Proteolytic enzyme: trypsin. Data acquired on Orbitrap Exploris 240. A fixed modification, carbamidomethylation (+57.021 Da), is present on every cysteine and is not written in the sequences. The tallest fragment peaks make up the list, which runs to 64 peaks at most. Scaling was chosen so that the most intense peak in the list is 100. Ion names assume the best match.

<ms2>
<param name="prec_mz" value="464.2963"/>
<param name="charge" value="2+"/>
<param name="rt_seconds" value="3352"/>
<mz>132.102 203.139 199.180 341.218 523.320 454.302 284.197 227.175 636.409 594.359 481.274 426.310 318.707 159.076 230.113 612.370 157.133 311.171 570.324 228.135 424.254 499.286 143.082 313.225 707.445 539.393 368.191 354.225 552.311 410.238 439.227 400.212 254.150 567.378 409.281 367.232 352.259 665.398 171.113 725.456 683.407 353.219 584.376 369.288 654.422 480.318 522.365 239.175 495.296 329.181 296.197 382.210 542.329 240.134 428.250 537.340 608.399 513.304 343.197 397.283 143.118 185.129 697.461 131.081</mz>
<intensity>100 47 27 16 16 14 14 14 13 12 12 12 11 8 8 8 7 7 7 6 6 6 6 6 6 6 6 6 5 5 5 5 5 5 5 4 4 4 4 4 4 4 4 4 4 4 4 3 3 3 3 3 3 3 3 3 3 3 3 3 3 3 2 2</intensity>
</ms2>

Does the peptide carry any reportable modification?
Nope.

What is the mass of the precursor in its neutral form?
In daltons, 926.578, from (m/z − 1.00728) × 2.

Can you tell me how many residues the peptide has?
Number of residues: 10.

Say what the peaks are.
132.102 [y1 +L] | 203.139 [y2 +A] | 227.175 [b2 +IL] | 284.197 [b3 +G] | 397.283 [b4 +L] | 454.302 [b5 +G] | 654.422 [b7 +LS] | 725.456 [b8 +A] | 185.129 [y2-H2O] | 343.197 [y4-H2O] | 513.304 [y6-H2O] | 683.407 [y8-H2O] | 636.409 [b7-H2O] | 707.445 [b8-H2O] | 199.180 [a2] | 369.288 [a4] | 426.310 [a5] | 697.461 [a8] | 131.081 [int SA-CO] | 143.082 [int AA] | 143.118 [int LG-CO] | 159.076 [int SA] | 171.113 [int LG] | 228.135 [int GLG] | 230.113 [int SAA] | 329.181 [int GLSA] | 341.218 [int LGLG]

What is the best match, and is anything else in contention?
ILGLGLSAAL (99%)